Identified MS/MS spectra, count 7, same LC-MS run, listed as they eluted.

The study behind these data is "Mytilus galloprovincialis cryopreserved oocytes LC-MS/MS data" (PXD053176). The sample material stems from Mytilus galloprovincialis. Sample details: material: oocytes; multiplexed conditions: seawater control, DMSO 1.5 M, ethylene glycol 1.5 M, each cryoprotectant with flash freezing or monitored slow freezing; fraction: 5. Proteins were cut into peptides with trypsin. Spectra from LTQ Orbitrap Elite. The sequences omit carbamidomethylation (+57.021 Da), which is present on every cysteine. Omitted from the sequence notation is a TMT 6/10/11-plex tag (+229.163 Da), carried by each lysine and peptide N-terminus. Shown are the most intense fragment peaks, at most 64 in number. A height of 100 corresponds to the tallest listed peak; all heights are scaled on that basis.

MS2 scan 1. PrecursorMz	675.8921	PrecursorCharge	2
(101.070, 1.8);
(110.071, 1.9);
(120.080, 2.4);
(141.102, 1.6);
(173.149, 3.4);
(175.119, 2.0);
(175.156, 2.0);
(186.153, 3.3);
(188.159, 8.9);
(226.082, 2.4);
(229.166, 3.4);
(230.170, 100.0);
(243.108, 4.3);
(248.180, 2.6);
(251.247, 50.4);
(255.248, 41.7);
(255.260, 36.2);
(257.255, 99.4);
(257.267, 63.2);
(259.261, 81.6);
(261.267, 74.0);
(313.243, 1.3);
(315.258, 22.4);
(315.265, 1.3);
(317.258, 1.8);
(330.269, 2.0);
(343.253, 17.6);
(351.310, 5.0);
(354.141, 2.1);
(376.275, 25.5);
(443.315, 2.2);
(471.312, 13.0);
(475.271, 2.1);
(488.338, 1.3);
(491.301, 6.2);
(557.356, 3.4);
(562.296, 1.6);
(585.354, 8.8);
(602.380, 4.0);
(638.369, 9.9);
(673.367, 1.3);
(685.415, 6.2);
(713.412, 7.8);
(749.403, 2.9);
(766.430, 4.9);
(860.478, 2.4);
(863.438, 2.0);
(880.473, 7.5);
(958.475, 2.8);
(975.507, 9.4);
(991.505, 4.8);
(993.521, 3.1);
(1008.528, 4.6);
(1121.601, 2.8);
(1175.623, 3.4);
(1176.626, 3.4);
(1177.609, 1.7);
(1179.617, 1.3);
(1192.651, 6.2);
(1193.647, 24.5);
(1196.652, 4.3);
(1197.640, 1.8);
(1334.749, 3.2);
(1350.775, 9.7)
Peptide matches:
- IQNQFDK, probability 99%
Matched peaks: imm(Q) at 101.070 | imm(F) at 120.080 | whole tag at 230.170 | a(1) at 315.258 | b(1) at 343.253 | y(1) at 376.275 | a(2) at 443.315 | b(2) at 471.312 | y(2) at 491.301 | a(3) at 557.356 | b(3) at 585.354 | y(3) at 638.369 | a(4) at 685.415 | b(4) at 713.412 | y(4)-NH3 at 749.403 | y(4) at 766.430 | b(5) at 860.478 | y(5)-NH3 at 863.438 | y(5) at 880.473 | b(6)-NH3 at 958.475 | b(6) at 975.507 | y(6)-NH3 at 991.505 | y(6) at 1008.528 | precursor at 1350.775

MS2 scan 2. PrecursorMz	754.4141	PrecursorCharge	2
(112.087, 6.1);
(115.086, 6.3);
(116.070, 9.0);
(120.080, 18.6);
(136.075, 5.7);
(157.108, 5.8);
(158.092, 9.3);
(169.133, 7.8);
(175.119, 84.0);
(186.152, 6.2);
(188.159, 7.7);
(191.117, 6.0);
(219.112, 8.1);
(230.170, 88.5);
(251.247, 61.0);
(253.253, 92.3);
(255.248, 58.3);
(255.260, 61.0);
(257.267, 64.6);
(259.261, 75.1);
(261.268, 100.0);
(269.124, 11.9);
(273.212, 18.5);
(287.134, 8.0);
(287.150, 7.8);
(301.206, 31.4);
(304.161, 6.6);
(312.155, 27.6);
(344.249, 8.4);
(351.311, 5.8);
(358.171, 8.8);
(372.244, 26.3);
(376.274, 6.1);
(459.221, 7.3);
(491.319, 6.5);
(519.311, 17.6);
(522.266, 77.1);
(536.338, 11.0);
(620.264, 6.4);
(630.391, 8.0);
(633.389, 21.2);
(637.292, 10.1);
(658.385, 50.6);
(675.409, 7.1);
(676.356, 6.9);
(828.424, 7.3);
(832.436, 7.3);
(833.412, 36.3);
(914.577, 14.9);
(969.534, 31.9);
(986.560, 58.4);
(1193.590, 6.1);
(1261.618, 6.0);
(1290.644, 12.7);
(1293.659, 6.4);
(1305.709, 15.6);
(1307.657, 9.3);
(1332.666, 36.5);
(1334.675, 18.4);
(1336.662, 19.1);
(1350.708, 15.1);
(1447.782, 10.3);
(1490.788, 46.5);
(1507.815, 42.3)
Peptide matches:
- AAFRPVDFAER, probability 99%
Matched peaks: imm(R-NH3) at 112.087 | imm(F) at 120.080 | y(1)-H2O at 157.108 | y(1)-NH3 at 158.092 | y(1) at 175.119 | whole tag at 230.170 | a(1) at 273.212 | y(2)-NH3 at 287.134 | b(1) at 301.206 | y(2) at 304.161 | int. PVD at 312.155 | a(2) at 344.249 | y(3)-NH3 at 358.171 | b(2) at 372.244 | int. PVDF at 459.221 | a(3) at 491.319 | b(3) at 519.311 | y(4) at 522.266 | y(5)-NH3 at 620.264 | y(5) at 637.292 | b(4)-NH3 at 658.385 | b(4) at 675.409 | y(7) at 833.412 | b(7)-NH3 at 969.534 | b(7) at 986.560 | precursor at 1507.815

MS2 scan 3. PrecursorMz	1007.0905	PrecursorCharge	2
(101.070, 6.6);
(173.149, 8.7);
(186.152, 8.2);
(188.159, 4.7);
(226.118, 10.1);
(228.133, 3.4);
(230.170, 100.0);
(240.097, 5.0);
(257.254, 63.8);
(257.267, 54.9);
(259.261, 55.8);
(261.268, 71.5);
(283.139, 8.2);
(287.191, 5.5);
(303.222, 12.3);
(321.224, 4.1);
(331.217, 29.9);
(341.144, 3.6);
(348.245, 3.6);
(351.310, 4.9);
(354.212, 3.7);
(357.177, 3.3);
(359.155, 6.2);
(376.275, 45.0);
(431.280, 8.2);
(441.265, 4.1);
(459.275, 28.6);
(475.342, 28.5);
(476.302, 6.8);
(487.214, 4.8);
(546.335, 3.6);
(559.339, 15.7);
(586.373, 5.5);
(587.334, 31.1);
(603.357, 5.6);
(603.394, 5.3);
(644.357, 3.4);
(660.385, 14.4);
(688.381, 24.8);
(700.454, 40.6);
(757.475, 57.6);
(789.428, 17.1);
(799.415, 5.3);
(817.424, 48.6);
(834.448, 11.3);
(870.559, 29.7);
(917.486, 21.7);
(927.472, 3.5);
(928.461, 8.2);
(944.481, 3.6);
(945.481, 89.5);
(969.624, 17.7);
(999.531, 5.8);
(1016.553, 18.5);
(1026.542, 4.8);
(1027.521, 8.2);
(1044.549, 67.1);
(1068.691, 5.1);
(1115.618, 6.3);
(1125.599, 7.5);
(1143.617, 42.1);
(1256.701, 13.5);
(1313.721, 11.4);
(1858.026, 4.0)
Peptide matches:
- TQQTEQVVLGPQVK, probability 99%
Matched peaks: imm(Q) at 101.070 | int. PQ at 226.118 | int. QV at 228.133 | whole tag at 230.170 | int. GPQ at 283.139 | a(1) at 303.222 | b(1) at 331.217 | int. QTE-H2O at 341.144 | int. EQV at 357.177 | int. QTE at 359.155 | y(1) at 376.275 | a(2) at 431.280 | b(2)-H2O at 441.265 | b(2) at 459.275 | y(2) at 475.342 | int. QQTE at 487.214 | a(3) at 559.339 | y(3)-NH3 at 586.373 | b(3) at 587.334 | a(4) at 660.385 | b(4) at 688.381 | y(4) at 700.454 | y(5) at 757.475 | a(5) at 789.428 | b(5)-H2O at 799.415 | b(5) at 817.424 | y(6) at 870.559 | a(6) at 917.486 | b(6)-H2O at 927.472 | b(6)-NH3 at 928.461 | b(6) at 945.481 | y(7) at 969.624 | a(7) at 1016.553 | b(7)-H2O at 1026.542 | b(7)-NH3 at 1027.521 | b(7) at 1044.549 | y(8) at 1068.691 | a(8) at 1115.618 | b(8)-H2O at 1125.599 | b(8) at 1143.617 | b(9) at 1256.701 | b(10) at 1313.721

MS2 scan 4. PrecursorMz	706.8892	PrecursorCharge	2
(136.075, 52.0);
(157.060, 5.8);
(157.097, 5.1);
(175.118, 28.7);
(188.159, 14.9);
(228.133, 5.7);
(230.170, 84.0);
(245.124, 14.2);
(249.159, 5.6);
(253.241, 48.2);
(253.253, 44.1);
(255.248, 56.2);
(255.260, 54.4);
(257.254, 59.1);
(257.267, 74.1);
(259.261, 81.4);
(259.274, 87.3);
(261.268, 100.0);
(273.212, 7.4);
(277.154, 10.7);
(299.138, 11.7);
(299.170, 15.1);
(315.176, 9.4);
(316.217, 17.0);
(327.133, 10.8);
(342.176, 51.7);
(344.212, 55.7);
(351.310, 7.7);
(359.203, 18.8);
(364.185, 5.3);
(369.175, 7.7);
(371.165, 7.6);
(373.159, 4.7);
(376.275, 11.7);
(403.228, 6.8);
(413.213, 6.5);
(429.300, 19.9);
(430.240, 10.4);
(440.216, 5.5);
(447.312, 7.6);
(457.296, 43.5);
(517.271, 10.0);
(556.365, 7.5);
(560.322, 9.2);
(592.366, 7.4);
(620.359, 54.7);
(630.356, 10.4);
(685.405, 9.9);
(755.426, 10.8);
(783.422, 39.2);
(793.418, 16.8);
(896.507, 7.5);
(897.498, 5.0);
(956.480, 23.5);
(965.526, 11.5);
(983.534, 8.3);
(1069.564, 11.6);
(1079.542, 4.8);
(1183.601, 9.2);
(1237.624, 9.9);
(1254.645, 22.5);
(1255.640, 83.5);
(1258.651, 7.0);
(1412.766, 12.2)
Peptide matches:
- NIYYLSAPSR, probability 99%
Matched peaks: imm(Y) at 136.075 | y(1) at 175.118 | whole tag at 230.170 | y(2)-NH3 at 245.124 | a(1) at 316.217 | y(3)-NH3 at 342.176 | b(1) at 344.212 | y(3) at 359.203 | int. YLS at 364.185 | y(4)-NH3 at 413.213 | a(2) at 429.300 | y(4) at 430.240 | int. IYY at 440.216 | b(2) at 457.296 | y(5) at 517.271 | a(3) at 592.366 | b(3) at 620.359 | y(6) at 630.356 | a(4) at 755.426 | b(4) at 783.422 | y(7) at 793.418 | b(5) at 896.507 | y(8) at 956.480 | b(6)-H2O at 965.526 | b(6) at 983.534 | y(9) at 1069.564 | precursor at 1412.766

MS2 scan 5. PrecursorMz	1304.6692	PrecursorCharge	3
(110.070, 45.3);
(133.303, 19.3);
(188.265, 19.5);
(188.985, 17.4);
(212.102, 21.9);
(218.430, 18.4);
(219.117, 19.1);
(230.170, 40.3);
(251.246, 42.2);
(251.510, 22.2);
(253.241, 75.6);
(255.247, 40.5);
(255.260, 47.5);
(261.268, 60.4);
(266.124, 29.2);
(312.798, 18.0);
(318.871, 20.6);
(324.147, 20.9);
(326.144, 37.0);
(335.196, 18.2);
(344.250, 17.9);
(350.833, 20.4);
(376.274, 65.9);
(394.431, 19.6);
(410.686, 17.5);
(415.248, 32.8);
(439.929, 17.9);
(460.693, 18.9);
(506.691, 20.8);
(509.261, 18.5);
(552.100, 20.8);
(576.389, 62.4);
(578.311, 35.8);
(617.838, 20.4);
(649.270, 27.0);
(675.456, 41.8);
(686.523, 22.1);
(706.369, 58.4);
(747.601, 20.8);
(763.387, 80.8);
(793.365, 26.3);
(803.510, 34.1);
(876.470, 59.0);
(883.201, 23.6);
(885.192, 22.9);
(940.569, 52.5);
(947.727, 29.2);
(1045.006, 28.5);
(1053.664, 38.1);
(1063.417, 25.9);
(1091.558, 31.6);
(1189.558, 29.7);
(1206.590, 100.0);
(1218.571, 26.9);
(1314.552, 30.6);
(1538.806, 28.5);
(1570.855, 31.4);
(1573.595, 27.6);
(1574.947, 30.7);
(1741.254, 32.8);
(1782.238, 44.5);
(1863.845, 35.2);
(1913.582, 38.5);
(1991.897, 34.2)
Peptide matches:
- GQYQGLSQDPNSLSNLDQDLPNNMIHQVSIK, probability 90%
Matched peaks: imm(H) at 110.070 | whole tag at 230.170 | int. PNN at 326.144 | y(1) at 376.274 | b(2) at 415.248 | y(3) at 576.389 | b(3) at 578.311 | y(4) at 675.456 | b(4) at 706.369 | b(5) at 763.387 | y(5) at 803.510 | b(6) at 876.470 | y(6) at 940.569 | y(7) at 1053.664 | b(8) at 1091.558 | b(9)-NH3 at 1189.558 | b(9) at 1206.590

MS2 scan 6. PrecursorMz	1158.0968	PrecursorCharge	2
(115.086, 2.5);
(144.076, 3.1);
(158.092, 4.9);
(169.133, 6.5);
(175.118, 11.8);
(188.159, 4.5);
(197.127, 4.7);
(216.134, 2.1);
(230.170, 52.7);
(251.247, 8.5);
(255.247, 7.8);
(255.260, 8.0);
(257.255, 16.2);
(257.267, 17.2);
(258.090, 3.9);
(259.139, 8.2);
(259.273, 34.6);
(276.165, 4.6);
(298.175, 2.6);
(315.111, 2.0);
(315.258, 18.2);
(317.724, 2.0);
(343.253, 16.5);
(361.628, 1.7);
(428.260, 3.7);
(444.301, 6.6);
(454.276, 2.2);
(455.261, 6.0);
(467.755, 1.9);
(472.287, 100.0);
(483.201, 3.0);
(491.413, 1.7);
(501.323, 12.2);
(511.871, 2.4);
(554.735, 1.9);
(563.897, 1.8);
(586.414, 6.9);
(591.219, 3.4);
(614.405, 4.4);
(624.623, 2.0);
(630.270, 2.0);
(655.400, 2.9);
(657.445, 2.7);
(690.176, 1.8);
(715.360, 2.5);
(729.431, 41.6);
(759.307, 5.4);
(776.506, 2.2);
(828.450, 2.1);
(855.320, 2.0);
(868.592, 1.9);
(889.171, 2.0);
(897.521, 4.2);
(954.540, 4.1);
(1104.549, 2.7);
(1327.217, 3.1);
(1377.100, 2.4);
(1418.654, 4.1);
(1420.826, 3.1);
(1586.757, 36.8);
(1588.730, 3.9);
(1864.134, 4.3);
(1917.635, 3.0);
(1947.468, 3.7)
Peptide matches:
- ITGLDPAGPCFELQDPVTR, probability 99%
Matched peaks: y(1)-NH3 at 158.092 | int. PV-CO at 169.133 | y(1) at 175.118 | int. PV at 197.127 | whole tag at 230.170 | int. PC at 258.090 | y(2)-NH3 at 259.139 | y(2) at 276.165 | int. PVT at 298.175 | int. GPC at 315.111 | a(1) at 315.258 | b(1) at 343.253 | b(2) at 444.301 | y(4)-H2O at 454.276 | y(4)-NH3 at 455.261 | y(4) at 472.287 | int. PAGPC at 483.201 | b(3) at 501.323 | a(4) at 586.414 | b(4) at 614.405 | int. PAGPCF at 630.270 | b(5) at 729.431 | y(7) at 828.450 | b(7) at 897.521 | b(8) at 954.540 | y(12) at 1418.654 | y(14) at 1586.757

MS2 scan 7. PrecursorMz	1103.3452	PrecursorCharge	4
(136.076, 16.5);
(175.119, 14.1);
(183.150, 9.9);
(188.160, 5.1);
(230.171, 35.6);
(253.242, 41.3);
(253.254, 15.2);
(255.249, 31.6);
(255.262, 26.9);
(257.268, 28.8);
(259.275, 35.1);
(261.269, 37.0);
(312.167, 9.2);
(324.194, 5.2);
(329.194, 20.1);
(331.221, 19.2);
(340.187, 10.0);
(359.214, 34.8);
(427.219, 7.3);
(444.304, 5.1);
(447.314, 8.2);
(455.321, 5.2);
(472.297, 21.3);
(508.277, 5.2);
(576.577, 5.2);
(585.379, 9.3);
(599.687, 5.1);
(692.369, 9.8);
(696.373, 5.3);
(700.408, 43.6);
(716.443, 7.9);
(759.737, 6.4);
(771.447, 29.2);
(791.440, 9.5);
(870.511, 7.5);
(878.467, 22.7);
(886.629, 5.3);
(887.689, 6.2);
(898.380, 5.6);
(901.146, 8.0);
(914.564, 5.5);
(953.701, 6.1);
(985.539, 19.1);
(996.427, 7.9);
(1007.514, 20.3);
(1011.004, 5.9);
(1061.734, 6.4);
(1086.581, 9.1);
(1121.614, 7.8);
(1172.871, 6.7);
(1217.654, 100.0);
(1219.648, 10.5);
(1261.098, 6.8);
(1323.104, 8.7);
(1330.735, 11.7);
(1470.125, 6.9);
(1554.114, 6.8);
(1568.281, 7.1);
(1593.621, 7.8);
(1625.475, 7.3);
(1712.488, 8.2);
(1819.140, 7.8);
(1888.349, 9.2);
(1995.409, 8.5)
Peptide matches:
- ELLDAVDTYIEEPVRDLDKPFYLPIESVYSIPGR, probability 99%
Matched peaks: imm(Y) at 136.076 | y(1) at 175.119 | whole tag at 230.171 | y(3)-NH3 at 312.167 | y(3) at 329.194 | a(1) at 331.221 | int. PIE at 340.187 | b(1) at 359.214 | int. PIES at 427.219 | a(2) at 444.304 | b(2) at 472.297 | b(3) at 585.379 | y(6) at 692.369 | b(4) at 700.408 | b(5) at 771.447 | y(7) at 791.440 | b(6) at 870.511 | y(8) at 878.467 | b(7) at 985.539 | y(9) at 1007.514 | b(8) at 1086.581 | y(11) at 1217.654 | y(19)++ at 1219.648 | y(12) at 1330.735